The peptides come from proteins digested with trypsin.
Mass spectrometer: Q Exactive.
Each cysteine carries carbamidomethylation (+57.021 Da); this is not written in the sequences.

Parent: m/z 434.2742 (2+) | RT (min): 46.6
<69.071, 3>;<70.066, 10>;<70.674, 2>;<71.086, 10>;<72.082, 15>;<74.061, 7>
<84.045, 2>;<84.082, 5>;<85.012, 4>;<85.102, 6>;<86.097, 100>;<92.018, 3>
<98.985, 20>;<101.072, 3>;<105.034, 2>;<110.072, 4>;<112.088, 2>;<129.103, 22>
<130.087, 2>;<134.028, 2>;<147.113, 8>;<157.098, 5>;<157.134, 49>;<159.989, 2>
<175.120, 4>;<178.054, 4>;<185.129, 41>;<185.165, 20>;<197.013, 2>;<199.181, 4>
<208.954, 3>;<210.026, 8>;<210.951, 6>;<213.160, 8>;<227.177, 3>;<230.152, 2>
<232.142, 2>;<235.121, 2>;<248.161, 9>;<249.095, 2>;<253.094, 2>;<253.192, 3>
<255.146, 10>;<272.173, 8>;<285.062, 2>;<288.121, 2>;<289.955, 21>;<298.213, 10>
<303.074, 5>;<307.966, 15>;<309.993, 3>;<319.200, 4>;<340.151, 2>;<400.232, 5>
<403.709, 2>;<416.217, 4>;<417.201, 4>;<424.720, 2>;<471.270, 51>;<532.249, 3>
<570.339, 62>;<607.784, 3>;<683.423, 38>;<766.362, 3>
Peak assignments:
175.120,y1 +R
272.173,y2 +P
400.232,y3 +Q
471.270,y4 +A
570.339,y5 +V
683.423,y6 +I
185.129,b2 +AL
298.213,b3 +I
255.146,y2-NH3
157.134,a2
185.165,internal IV-CO
199.181,internal LI-CO
213.160,internal IV
227.177,internal LI
70.066,imm. P
72.082,imm. V
84.045,imm. Q-NH3
86.097,imm. L/I
101.072,imm. Q
112.088,imm. R-NH3
Possible identities:
- ALIVAQPR (prob. 0.99)
Modified residues: none
Elemental formula: C39H70N12O10
Calculated monoisotopic mass: 866.5338 Da
Precursor error: +0.1 ppm
Share of listed intensity explained: 66%
Cleavages seen: 6 of 7
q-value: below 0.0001
Observed mass: 866.534 Da